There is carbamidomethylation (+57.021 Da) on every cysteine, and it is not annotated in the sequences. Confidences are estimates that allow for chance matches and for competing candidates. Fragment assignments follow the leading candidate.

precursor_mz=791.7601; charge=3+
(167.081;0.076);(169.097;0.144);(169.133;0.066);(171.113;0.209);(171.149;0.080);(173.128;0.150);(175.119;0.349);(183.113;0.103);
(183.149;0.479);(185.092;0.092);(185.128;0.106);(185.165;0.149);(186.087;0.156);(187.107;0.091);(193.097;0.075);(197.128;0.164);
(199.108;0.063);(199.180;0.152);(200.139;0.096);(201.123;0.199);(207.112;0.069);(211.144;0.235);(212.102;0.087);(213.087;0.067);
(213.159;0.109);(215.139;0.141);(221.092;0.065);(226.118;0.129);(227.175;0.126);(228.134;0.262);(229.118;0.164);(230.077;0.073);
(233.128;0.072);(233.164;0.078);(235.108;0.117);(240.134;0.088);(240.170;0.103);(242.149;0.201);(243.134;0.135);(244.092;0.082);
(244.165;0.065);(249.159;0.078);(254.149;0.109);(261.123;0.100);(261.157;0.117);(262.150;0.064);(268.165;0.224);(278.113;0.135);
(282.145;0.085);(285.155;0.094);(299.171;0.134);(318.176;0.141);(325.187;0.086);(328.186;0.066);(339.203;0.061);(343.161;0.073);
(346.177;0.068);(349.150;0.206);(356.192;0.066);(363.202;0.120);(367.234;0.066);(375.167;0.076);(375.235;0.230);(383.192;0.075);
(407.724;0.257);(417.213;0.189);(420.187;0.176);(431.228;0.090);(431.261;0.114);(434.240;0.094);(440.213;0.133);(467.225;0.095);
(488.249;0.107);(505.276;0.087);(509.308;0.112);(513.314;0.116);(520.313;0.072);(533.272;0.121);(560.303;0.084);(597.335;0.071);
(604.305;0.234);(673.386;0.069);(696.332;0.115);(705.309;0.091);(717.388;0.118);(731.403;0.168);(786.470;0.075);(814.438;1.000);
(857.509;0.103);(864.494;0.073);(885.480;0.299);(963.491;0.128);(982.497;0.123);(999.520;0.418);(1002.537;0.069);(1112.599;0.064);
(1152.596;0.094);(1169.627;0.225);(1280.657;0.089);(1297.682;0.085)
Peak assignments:
* 814.44 = y7
* 999.52 = y9
* 175.12 = y1
* 885.48 = y8
* 228.13 = b3
* 407.72 = y7 2+
* 604.31 = y5
* 375.24 = y3
* 1169.63 = y11
* 268.17 = int GPI
* 171.11 = b2
* 349.15 = int GGYA
* 278.11 = int GGY
* 299.17 = int LQG
* 440.21 = int PIND
* 963.49 = b10
* 982.50 = y9-NH3
* 533.27 = b6
* 717.39 = y6
* 696.33 = b7
* 509.31 = int PILQG
* 200.14 = a3
* 1152.60 = y11-NH3
* 285.16 = int GLN
* 434.24 = y8-H2O 2+
* 431.23 = int YGPI
* 1280.66 = y12-NH3
* 505.28 = a6
* 325.19 = int PIN
* 1297.68 = y12
* 343.16 = int IND
* 356.19 = int GLNA
* 262.15 = y2
* 1112.60 = y10
Call: LGGYAAYGPILQGLNAPINDLSR, probability 0.98
Mods: none
Theoretical neutral mass: 2372.2488 Da
Bonds covered: 16 of 22
Neutral mass: 2372.258 Da
Residues whose order the peaks leave open: L1-G2, Y4-A6, G8-I10, N19-D20

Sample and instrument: Protein cleavage by trypsin. Precursors were fragmented using HCD; instrument: Q Exactive.